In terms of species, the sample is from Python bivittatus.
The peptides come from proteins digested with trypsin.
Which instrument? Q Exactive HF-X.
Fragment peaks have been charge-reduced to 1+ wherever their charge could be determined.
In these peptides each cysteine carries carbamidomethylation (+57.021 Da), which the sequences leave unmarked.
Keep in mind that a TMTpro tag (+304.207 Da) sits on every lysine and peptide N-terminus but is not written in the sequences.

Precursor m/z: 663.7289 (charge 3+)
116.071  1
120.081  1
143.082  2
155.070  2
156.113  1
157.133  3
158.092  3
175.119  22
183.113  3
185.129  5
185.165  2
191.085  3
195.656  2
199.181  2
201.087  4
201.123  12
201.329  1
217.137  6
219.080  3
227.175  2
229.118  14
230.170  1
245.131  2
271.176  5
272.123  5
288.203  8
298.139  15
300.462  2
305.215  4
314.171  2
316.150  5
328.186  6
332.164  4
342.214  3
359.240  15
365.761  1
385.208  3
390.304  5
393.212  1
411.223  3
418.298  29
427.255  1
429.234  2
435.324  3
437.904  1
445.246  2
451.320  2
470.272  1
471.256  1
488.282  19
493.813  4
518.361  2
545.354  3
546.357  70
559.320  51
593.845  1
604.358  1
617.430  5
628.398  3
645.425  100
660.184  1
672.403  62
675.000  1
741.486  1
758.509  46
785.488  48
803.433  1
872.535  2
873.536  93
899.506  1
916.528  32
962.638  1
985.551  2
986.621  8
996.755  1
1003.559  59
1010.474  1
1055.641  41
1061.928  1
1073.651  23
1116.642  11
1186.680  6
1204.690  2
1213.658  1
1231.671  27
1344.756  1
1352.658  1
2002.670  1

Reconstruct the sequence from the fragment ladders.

Precursor: m/z 663.7289; charge: 3+; neutral mass: 1988.165 Da.

y fragments, read from the C-terminus, starting with one water and one proton (19.018):
y1 175.119: +156.101 = R
y2 288.203: +113.084 = L/I
y3 359.240: +71.037 = A
y4 488.282: +129.042 = E
y5 559.320: +71.038 = A
y6 672.403: +113.083 = L/I
y7 785.488: +113.085 = L/I
y8 916.528: +131.040 = M
y9 1003.559: +87.031 = S
y10 1116.642: +113.083 = L/I
y11 1231.671: +115.029 = D
y12 1344.756: +113.085 = L/I
Remainder from the last y ion to MH+: 644.42 = a gap, not read here

b-ion series, N-terminus onward, starting at 1.007 (a proton):
b1 418.298: +417.291 = L/I with the terminal +304.21
b2 546.357: +128.059 = Q
b3 645.425: +99.068 = V
b4 758.509: +113.084 = L/I
b5 873.536: +115.027 = D
b6 986.621: +113.085 = L/I
b7 1073.651: +87.030 = S
b8 1204.690: +131.039 = M

The peptide IQVIDISMILAEAIR is the match, with a theoretical mass of 1988.166 Da. The masses do not tell L from I, so that choice is not read from the ladders.

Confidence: 99%
Explained peaks:
| m/z | ion |
|---|---|
| 157.133 | int LA-CO |
| 158.092 | y1-NH3 |
| 175.119 | y1 |
| 183.113 | int IS-H2O |
| 185.129 | int LA |
| 191.085 | int SM-CO |
| 199.181 | int IL-CO |
| 201.087 | int AE |
| 201.123 | int IS |
| 217.137 | int MI-CO |
| 219.080 | int SM |
| 227.175 | int IL |
| 229.118 | int ID |
| 245.131 | int MI |
| 271.176 | y2-NH3 |
| 272.123 | int AEA |
| 288.203 | y2 |
| 298.139 | int DIS-H2O |
| 305.215 | whole tag |
| 314.171 | int LAE |
| 316.150 | int DIS |
| 328.186 | int VID |
| 332.164 | int ISM |
| 342.214 | y3-NH3 |
| 359.240 | y3 |
| 385.208 | int LAEA |
| 390.304 | a1 |
| 418.298 | b1 |
| 427.255 | int ILAE |
| 429.234 | int IDIS |
| 445.246 | int ISMI |
| 470.272 | y4-H2O |
| 471.256 | y4-NH3 |
| 488.282 | y4 |
| 518.361 | a2 |
| 546.357 | b2 |
| 559.320 | y5 |
| 617.430 | a3 |
| 628.398 | b3-NH3 |
| 645.425 | b3 |
| 672.403 | y6 |
| 741.486 | b4-NH3 |
| 758.509 | b4 |
| 785.488 | y7 |
| 873.536 | b5 |
| 899.506 | y8-NH3 |
| 916.528 | y8 |
| 985.551 | y9-H2O |
| 986.621 | b6 |
| 1003.559 | y9 |
| 1055.641 | b7-H2O |
| 1073.651 | b7 |
| 1116.642 | y10 |
| 1186.680 | b8-H2O |
| 1204.690 | b8 |
| 1213.658 | y11-H2O |
| 1231.671 | y11 |
| 1344.756 | y12 |